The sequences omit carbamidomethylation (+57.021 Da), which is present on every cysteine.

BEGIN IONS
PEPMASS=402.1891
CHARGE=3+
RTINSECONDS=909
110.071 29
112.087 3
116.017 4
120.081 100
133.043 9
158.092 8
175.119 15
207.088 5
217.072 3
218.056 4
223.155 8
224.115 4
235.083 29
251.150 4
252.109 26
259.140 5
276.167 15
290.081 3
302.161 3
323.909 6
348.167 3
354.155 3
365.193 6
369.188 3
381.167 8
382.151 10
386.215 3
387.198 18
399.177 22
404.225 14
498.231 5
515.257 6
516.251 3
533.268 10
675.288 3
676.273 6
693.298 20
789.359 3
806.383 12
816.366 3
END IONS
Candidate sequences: {"FNHICEQTR": "near certain, 99%"}
Elemental formula: C50H77N17O16S
Theoretical neutral mass: 1203.5455 Da
Explained intensity: 84%
Order not shown by the fragments: F1-H3
Fragment annotation:
y1	175.119
y2	276.167
y3	404.225
y4	533.268
y5	693.298
y6	806.383
b3	399.177
y1-NH3	158.092
y2-NH3	259.140
y3-H2O	386.215
y3-NH3	387.198
y4-H2O	515.257
y5-H2O	675.288
y5-NH3	676.273
y6-NH3	789.359
b3-H2O	381.167
b3-NH3	382.151
int HI-CO	223.155
int NH-CO	224.115
int HI	251.150
int NH	252.109
int CE	290.081
int NHI	365.193
imm H	110.071
imm R-NH3	112.087
imm F	120.081
imm C(cam)	133.043

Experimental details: Conditions of this sample: run type: standard. The fragmentation method was HCD. Source: synthetic peptides.